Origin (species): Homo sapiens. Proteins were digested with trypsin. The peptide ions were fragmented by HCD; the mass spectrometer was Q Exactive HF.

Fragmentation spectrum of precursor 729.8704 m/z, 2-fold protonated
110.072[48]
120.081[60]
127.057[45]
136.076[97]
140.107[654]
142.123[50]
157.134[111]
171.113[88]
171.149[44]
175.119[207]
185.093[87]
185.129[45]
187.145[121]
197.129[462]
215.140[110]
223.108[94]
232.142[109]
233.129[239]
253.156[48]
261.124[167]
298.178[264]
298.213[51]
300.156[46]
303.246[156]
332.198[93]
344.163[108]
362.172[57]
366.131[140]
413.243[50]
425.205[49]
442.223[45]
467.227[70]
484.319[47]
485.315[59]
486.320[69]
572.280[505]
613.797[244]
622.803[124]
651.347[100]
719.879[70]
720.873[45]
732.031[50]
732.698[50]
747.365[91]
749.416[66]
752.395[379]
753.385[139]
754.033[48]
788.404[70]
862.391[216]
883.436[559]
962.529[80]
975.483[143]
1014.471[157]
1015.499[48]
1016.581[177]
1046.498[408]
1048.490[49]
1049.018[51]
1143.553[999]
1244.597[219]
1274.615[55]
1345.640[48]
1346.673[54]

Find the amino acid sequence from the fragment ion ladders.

Precursor m/z 729.8704 at 2+ works out to 1457.726 Da neutral mass.

Here is the y series, read from the C-terminus and starting from water plus a proton (19.018):
y1 175.119: +156.101 = R
y3 467.227: +292.108 = a mass that would fit E + Y
y(n) 651.347: +184.120 = a mass that would fit A + L/I
y(n) 752.395: +101.048 = T
y(n) 883.436: +131.041 = M
y(n) 1046.498: +163.062 = Y
y(n) 1143.553: +97.055 = P
y(n) 1244.597: +101.044 = T
y(n) 1345.640: +101.043 = T
How far from the last y ion to MH+? 113.09 = L/I

b ladder, starting at 1.007 for a proton, read from the N-terminus:
b2 215.140: +214.133 = a mass that would fit L/I + T
b4 413.243: +198.103 = a mass that would fit P + T

So far the sequence reads LTTPYMT[184.120][292.108]R, with masses in place of the unread parts. Each L may be isoleucine.

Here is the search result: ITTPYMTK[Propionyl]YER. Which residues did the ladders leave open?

K[Propionyl] accounts for the 184.120 gap (calc. 184.121).
YE accounts for the 292.108 gap (calc. 292.106).
Whole peptide: calculated 1457.722 Da, measured 1457.726.

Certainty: 90%
Peak assignments:
175.119 y1+
467.227 y3+
651.347 y4+
752.395 y5+
883.436 y6+
442.223 y6++
1046.498 y7+
1143.553 y8+
572.280 y8++
1244.597 y9+
622.803 y9++
1345.640 y10+
215.140 b2+
413.243 b4+
613.797 y9-H2O++
197.129 b2-H2O+
298.178 b3-H2O+
975.483 b8-NH3+
187.145 a2+
233.129 int PY-CO
261.124 int PY
300.156 int TTP
344.163 int TPY-H2O
362.172 int TPY
136.076 imm. Y